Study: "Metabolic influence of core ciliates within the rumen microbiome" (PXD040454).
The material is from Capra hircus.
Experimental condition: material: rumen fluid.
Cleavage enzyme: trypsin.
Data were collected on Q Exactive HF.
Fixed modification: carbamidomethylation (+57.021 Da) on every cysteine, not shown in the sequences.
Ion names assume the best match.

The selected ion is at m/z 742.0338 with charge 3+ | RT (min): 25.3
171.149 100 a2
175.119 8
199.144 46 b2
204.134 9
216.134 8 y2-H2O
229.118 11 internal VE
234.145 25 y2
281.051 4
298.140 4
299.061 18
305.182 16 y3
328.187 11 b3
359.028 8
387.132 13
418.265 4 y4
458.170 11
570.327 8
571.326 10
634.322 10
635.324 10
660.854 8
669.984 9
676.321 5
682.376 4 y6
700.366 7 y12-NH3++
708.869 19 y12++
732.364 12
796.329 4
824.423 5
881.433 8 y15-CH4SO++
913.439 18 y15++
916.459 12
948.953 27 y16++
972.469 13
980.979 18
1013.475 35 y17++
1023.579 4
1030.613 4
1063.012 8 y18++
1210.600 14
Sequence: VVEAN(+0.98)FM(+15.99)SRPHQEYTLASK [high]; VVEANFM(+15.99)SRPHQ(+0.98)EYTLASK [very low]
Mass error: +7.4 ppm
Intensity explained: 61%
Cleavages seen: 9 of 18
Observed mass: 2223.080 Da